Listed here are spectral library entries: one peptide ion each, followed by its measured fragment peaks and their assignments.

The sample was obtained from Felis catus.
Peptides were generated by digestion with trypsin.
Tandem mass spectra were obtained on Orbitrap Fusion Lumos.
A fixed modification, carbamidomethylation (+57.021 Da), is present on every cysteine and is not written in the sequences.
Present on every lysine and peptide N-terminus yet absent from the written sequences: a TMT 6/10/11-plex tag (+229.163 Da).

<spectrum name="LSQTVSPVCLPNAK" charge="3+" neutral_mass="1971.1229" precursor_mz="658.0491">
<mass>110.071 120.080 133.042 169.133 175.119 197.128 212.102 230.169 246.126 249.123 266.149 277.117 315.259 321.194 329.707 343.254 357.159 376.275 423.249 442.321 447.312 477.322 541.388 544.328 558.343 561.355 572.322 630.371 641.377 758.459 771.490 797.358 827.481 845.491 910.442 931.522 1039.484 1041.609 1110.637 1201.639</mass>
<ab>15 31 18 17 12 15 13 60 13 23 21 17 18 14 37 35 20 58 17 19 45 14 26 12 16 35 12 11 14 70 24 24 24 100 22 12 30 26 16 17</ab>
<annotation>"" "" "Imm-C(cam)" "internal PV-CO" "" "internal PV" "internal PN" "cleaved tag" "" "" "" "" "a1+" "y4-NH3++" "y4++" "b1+" "internal PVC" "y1+" "" "" "y2+" "" "" "y3-NH3+" "b3+" "y3+" "" "" "b4-H2O+" "b5+" "y5+" "" "b6-H2O+" "b6+" "" "y6+" "" "b8+" "" "b9+"</annotation>
</spectrum>
Match confidence: 0.99

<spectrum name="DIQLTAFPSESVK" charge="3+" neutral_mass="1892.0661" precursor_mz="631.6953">
<mass>110.071 120.080 136.075 169.133 185.091 197.128 230.169 248.180 343.253 376.275 391.734 433.296 447.312 458.280 459.312 475.343 488.253 489.269 523.310 532.310 548.324 560.305 562.373 572.395 586.338 593.701 601.339 603.349 636.391 662.409 699.423 748.407 778.448 782.458 800.470 805.428 871.508 875.500 1001.547 1018.573</mass>
<ab>11 43 22 12 10 10 58 11 10 68 17 16 15 11 28 11 9 12 21 23 9 100 14 12 22 9 23 21 14 12 18 22 16 14 12 69 31 34 18 14</ab>
<annotation>"" "Imm-F" "" "" "" "" "cleaved tag" "" "" "y1+" "" "" "" "b2+" "" "y2+" "" "" "" "" "" "" "y3+" "" "b3+" "" "" "" "" "" "b4+" "" "y5+" "b5-H2O+" "b5+" "" "b6+" "y6+" "b7-NH3+" "b7+"</annotation>
</spectrum>
Match confidence: 0.98